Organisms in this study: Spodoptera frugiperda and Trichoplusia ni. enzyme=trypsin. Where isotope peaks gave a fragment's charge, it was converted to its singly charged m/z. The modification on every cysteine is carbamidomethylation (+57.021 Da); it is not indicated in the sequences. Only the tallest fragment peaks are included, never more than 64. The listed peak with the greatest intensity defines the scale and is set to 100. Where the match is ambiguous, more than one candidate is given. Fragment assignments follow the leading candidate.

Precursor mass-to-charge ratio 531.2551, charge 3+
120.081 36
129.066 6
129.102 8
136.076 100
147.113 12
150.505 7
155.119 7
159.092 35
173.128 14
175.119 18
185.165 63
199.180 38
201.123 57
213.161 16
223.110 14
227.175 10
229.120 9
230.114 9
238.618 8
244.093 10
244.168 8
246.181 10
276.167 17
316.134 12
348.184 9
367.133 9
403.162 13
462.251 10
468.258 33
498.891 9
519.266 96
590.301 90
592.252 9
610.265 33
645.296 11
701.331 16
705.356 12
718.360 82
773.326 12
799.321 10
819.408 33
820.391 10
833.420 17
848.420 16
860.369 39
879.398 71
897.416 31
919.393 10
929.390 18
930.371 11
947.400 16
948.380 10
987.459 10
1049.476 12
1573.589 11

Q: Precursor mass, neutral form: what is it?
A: From (m/z − 1.00728) × 3 we get 1590.743 Da.

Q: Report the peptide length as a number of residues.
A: Length: 13 residues.

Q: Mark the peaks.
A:
- 175.119: y1
- 276.167: y2
- 462.251: y3
- 519.266: y4
- 590.301: y5
- 718.360: y6
- 201.123: b2
- 645.296: b5
- 223.110: y3-17^2
- 701.331: y6-17
- 173.128: a2
- 403.162: internal SEW
- 159.092: imm. W

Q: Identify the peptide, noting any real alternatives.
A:
  ISEWETQQAGWTR (0.99)